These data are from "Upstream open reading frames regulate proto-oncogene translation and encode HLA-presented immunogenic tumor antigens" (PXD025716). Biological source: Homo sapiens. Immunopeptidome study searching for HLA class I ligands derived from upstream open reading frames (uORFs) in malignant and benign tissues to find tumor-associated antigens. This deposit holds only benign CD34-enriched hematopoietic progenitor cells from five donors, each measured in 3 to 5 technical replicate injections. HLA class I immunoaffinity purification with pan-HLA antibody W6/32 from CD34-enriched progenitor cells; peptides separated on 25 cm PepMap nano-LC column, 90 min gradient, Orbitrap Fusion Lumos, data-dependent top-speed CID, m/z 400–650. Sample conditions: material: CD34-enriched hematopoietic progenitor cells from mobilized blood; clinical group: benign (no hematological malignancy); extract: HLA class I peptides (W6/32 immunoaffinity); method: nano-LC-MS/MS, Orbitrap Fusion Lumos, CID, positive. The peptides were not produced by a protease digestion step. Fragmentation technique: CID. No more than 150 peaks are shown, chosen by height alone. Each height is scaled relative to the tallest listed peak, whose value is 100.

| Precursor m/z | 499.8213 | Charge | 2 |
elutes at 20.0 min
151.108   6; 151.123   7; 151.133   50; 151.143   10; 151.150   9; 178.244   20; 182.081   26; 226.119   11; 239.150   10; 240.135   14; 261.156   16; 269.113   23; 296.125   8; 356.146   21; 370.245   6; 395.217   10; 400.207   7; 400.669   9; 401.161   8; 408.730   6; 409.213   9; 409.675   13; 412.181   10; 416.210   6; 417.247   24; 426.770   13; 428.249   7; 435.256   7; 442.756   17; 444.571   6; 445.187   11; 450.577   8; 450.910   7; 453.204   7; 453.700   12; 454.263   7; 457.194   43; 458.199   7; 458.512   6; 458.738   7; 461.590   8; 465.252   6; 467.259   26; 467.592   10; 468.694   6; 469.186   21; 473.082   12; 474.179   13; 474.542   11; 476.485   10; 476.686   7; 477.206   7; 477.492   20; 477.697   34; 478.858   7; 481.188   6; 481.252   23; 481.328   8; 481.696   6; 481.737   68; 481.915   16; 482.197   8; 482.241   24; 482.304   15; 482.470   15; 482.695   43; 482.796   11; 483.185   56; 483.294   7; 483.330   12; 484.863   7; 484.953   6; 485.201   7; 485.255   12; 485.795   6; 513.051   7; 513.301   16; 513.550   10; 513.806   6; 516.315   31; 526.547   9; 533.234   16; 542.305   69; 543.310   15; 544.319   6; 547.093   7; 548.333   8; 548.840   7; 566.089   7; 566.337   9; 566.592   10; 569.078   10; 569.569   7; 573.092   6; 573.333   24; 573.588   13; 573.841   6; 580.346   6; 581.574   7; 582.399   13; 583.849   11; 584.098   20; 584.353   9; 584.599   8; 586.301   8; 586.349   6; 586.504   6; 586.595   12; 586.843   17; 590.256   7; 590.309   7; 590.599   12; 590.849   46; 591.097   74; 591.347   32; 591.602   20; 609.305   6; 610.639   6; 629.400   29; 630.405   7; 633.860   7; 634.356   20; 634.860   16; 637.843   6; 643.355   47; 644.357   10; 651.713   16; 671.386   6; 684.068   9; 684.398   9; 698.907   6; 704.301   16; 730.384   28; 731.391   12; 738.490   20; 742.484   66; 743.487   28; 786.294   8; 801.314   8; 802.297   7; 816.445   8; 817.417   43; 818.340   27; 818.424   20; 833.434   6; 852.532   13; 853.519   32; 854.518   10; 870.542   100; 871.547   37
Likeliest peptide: KQLIVGVNK - 99%
Elemental formula: C45H83N13O12 | Monoisotopic mass: 997.6284 Da | Mass error: -0.4 ppm | Intensity explained: 20% | Cleavages seen: 7 of 8 | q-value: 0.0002 | Observed mass: 997.628 Da | Residues whose order the peaks leave open: G6-V7
Assignments:
239.150: b2-H2O+
240.135: b2-NH3+
261.156: y2+
370.245: b3+
417.247: y4+
426.770: b8++
483.330: b4+
516.315: y5+
582.399: b5+
629.400: y6+
630.405: y6+ iso1
738.490: b7+
742.484: y7+
743.487: y7+ iso1
852.532: b8+
853.519: y8-NH3+
854.518: y8-NH3+ iso1
870.542: y8+
871.547: y8+ iso1
Looks chimeric with: SRNAITSSY/2 at m/z 499.75, with y1+ 182.081, y2+ 269.113, y3+ 356.146, y4+ 457.194, b5+ 542.305, b6+ 643.355, b7+ 730.384, b8+ 817.417